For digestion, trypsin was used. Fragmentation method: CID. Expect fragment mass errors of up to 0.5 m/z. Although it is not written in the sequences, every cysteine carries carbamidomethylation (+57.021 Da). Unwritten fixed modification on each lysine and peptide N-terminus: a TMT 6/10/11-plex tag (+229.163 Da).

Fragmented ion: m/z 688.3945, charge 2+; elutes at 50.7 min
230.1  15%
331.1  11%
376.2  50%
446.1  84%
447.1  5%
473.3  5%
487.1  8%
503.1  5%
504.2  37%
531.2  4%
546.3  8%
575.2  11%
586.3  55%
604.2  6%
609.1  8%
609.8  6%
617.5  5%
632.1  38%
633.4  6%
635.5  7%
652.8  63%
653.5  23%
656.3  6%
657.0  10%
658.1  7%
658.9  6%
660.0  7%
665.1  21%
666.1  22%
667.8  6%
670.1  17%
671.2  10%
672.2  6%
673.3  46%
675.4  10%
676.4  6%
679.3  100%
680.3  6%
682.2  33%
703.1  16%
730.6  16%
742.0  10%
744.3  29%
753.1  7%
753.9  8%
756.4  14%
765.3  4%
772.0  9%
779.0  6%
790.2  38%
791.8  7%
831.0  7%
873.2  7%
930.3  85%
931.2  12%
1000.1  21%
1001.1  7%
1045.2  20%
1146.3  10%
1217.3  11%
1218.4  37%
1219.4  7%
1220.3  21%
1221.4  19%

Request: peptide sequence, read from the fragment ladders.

The precursor at m/z 688.3945, charge 2+, has a neutral mass of 1374.774 Da.

y series, reading in from the C-terminus, initial value water plus a proton (19.018):
y1 376.2: +357.2 = K(+229.16)
y3 586.3: +210.1 = possibly L/I + P
y4 673.3: +87.0 = S
y5 744.3: +71.0 = A
y6 873.2: +128.9 = E
y7 930.3: +57.1 = G
y8 1045.2: +114.9 = D
What remains between the final y ion and the whole peptide (MH+)? 330.6 = T with the terminal +229.16

The b series is read from the N-terminus and starts from a proton (1.007):
b1 331.1: +330.1 = T with the terminal +229.16
b2 446.1: +115.0 = D
b3 503.1: +57.0 = G
b4 632.1: +129.0 = E
b5 703.1: +71.0 = A
b6 790.2: +87.1 = S
b8 1000.1: +209.9 = possibly L/I + P
Subtracting water and the last b ion from MH+: 357.7 = K(+229.16)

The steps fix TDGEAS(209.9 Da)K, where a mass stands for residues that they leave open.

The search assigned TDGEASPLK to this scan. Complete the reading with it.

Gap 209.9 -> PL (210.137)
The whole peptide comes to 1374.776 Da, against 1374.774 measured.

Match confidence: confident
Explained peaks:
* 331.1 = b1
* 376.2 = y1
* 446.1 = b2
* 447.1 = b2 isotope
* 503.1 = b3
* 586.3 = y3
* 604.2 = a4
* 632.1 = b4
* 656.3 = y4-NH3
* 673.3 = y4
* 679.3 = prec-H2O++
* 703.1 = b5
* 744.3 = y5
* 790.2 = b6
* 873.2 = y6
* 930.3 = y7
* 931.2 = y7 isotope
* 1000.1 = b8
* 1001.1 = b8 isotope
* 1045.2 = y8